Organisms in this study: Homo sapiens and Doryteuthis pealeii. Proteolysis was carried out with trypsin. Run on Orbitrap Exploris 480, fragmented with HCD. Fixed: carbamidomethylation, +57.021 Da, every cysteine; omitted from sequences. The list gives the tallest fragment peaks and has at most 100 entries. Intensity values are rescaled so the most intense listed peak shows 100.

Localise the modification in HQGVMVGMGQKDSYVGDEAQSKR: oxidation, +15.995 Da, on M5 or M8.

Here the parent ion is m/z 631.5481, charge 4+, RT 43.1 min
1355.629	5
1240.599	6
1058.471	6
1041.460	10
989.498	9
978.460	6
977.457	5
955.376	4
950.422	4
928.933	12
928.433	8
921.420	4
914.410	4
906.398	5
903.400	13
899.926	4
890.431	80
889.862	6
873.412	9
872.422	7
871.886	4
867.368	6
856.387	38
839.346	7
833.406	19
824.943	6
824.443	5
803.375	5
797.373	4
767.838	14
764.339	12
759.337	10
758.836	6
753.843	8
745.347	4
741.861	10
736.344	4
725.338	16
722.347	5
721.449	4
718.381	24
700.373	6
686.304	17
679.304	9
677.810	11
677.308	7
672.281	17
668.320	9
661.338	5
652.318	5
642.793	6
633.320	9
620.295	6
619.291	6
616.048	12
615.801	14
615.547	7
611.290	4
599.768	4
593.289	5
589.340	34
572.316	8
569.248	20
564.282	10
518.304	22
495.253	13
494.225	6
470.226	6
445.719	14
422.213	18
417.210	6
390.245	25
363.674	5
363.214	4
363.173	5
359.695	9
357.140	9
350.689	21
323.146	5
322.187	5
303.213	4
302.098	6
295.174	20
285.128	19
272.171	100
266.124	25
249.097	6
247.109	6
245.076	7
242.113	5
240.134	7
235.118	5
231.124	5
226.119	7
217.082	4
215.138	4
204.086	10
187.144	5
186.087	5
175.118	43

What is seen for b5²⁺ at 285.128, b5 at 569.248 and b7 at 725.338 fits M5 and does not fit M8. The location is M5: HQGVM[+15.9949]VGMGQKDSYVGDEAQSKR.

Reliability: near certain
Fragment annotation:
175.118 → y1
303.213 → y2
390.245 → y3
518.304 → y4
589.340 → y5
295.174 → y5²⁺
718.381 → y6
359.695 → y6²⁺
240.134 → y6³⁺
833.406 → y7
417.210 → y7²⁺
890.431 → y8
445.719 → y8²⁺
989.498 → y9
495.253 → y9²⁺
620.295 → y11²⁺
677.810 → y12²⁺
741.861 → y13²⁺
899.926 → y16²⁺
928.433 → y17²⁺
619.291 → y17³⁺
652.318 → y18³⁺
266.124 → b2
323.146 → b3
422.213 → b4
569.248 → b5
285.128 → b5²⁺
668.320 → b6
725.338 → b7
363.173 → b7²⁺
856.387 → b8
1041.460 → b10
642.793 → b12²⁺
686.304 → b13²⁺
767.838 → b14²⁺
903.400 → b17²⁺
572.316 → y5-NH3
700.373 → y6-H2O
350.689 → y6-H2O²⁺
872.422 → y8-H2O
873.412 → y8-NH3
611.290 → y11-H2O²⁺
797.373 → y14-NH3²⁺
249.097 → b2-NH3
661.338 → b7-CH4SO
839.346 → b8-NH3
977.457 → b10-CH4SO
677.308 → b13-H2O²⁺
758.836 → b14-H2O²⁺
1058.471 → b20-H2O²⁺
615.547 → p-CH4SO⁴⁺
186.087 → internal QG
217.082 → internal DE-CO
245.076 → internal DE
247.109 → internal VM[+15.9949]
302.098 → internal GDE
494.225 → internal KDSY
615.801 → p-CH4SO⁴⁺ iso1
616.048 → p-CH4SO⁴⁺ iso2
759.337 → b14-H2O²⁺ iso1
928.933 → y17²⁺ iso1
978.460 → b10-CH4SO iso1